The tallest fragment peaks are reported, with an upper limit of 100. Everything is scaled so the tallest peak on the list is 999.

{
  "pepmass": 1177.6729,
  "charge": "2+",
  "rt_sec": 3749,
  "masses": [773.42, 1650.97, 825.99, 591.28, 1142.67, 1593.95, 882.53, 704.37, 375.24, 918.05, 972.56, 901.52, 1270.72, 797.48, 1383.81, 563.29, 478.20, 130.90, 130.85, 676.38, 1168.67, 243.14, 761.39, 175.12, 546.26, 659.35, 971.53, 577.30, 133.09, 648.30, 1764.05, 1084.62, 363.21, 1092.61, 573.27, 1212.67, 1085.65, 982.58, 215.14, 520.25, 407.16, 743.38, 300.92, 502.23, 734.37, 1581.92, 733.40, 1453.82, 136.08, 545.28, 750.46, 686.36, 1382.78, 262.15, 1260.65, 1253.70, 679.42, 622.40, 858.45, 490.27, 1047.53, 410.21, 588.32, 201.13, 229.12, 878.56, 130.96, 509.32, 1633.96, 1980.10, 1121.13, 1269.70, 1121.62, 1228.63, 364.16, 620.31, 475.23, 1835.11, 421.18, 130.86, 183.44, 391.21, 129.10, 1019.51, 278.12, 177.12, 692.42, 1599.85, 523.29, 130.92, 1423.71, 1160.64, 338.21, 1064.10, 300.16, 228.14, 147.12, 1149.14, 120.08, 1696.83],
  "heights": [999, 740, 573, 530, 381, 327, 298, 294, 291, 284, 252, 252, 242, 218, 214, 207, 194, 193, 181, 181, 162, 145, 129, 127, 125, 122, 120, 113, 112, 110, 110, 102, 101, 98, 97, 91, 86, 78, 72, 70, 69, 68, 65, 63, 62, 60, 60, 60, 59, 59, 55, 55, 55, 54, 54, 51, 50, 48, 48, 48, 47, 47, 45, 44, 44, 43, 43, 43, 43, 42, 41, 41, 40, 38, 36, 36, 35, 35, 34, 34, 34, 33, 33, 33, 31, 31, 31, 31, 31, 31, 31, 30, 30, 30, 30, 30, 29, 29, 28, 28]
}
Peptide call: LGGYEAIGPILQGLAKPVSDLSR [99%]
PTMs: none | Chemical formula: C106H176N28O32 | Calculated mass: 2353.3005 Da | Mass error: +13.0 ppm | Bond coverage: 22 of 22 | Order not fixed by the main ion series: none
What each peak is:
ion	m/z
Y immonium	136.08
y1	175.12
LS internal	201.13
b3	228.14
DL internal	229.12
y2	262.15
GGY internal	278.12
a4	363.21
YEA internal	364.16
y3	375.24
b4	391.21
GGYE internal	407.16
GYEA internal	421.18
y4	490.27
b5-H2O	502.23
PILQG internal	509.32
b5	520.25
a6	563.29
b6-H2O	573.27
y5	577.30
b6	591.28
PILQGL internal	622.40
y6-NH3	659.35
y6	676.38
b7-H2O	686.36
y13++	692.42
b7	704.37
a8	733.40
b8-H2O	743.38
b8	761.39
y7	773.42
y15++	797.48
y16++	825.99
b9	858.45
y17++	882.53
y8	901.52
y18++	918.05
b10	971.53
y9	972.56
y19++	982.58
y20++	1064.10
b11	1084.62
y10	1085.65
y21++	1092.61
y22++	1121.13
y11	1142.67
precursor-H2O++	1168.67
b12	1212.67
y12-NH3	1253.70
b13	1269.70
y12	1270.72
b14	1382.78
y13	1383.81
b15	1453.82
b16	1581.92
y15	1593.95
y16-NH3	1633.96
y16	1650.97
y17	1764.05
y18	1835.11
b20	1980.10

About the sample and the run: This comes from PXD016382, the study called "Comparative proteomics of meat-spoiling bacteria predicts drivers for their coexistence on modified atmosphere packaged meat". Sample details: material: bacterial cells; medium: meat simulation medium; time: exponential growth phase. Enzymatic digestion was performed using trypsin. Measured on Q Exactive HF-X (HCD).